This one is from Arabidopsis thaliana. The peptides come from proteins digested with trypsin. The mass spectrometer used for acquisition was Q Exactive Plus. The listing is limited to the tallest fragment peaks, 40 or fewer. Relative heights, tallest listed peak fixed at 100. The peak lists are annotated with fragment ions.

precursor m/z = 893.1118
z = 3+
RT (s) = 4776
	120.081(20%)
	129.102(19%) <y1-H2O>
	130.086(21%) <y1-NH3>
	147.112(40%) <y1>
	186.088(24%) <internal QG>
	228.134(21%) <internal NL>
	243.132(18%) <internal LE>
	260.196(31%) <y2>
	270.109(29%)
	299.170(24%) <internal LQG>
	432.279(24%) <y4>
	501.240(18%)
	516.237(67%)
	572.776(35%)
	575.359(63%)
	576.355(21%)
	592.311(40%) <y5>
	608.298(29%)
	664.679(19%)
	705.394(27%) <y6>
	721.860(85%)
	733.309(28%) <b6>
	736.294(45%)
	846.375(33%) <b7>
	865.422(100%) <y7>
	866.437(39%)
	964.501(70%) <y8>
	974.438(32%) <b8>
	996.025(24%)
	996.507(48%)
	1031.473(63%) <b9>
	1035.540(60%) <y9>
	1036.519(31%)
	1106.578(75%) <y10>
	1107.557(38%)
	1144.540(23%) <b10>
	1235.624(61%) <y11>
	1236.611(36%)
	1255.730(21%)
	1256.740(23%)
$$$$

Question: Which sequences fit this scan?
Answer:
  TPC(+57.02)C(+57.02)TLLQGLANLEAAVC(+57.02)LC(+57.02)TALK (very high)

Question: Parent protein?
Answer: At2g45180 (At2g45180, Q42044), residues 79 to 102.